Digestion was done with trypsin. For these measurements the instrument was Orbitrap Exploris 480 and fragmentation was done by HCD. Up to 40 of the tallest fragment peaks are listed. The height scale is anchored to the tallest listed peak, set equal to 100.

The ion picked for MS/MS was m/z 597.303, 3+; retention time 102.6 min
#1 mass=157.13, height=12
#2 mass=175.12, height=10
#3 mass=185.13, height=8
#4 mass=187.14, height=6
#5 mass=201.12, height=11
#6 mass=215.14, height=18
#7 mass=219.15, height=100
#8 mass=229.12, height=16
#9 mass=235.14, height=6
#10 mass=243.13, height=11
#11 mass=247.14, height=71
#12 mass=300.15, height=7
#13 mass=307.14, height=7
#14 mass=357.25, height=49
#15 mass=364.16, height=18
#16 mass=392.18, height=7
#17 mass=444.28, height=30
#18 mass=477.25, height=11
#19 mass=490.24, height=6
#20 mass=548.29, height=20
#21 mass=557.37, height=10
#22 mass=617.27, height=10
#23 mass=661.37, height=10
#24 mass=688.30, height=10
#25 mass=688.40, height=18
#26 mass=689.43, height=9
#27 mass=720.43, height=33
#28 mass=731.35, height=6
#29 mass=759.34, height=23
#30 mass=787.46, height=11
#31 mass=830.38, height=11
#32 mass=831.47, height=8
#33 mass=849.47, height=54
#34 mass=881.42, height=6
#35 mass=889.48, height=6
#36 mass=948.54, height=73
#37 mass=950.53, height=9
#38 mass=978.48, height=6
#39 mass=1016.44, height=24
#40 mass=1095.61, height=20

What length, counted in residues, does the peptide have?
17 residues long.

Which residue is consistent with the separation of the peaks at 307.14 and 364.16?
gap=57.02; residue=glycine (G); residue mass=57.02

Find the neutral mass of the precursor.
Applying (m/z − 1.00728) × 3 yields 1788.887 Da.

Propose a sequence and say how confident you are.
RAEMEAAAADLLALGC(cam)K (firm)

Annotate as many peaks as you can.
mz,ion
307.14,y2
364.16,y3
477.25,y4
548.29,y5
617.27,b5
661.37,y6
731.35,a7
759.34,b7
830.38,b8
889.48,y8
1016.44,b10
Another precursor seems to contribute: VFVEYLSPLK (2+), giving b2 247.14, y3 357.25, y4 444.28, y5 557.37, y6 720.43, y7 849.47, y8 948.54, y9 1095.61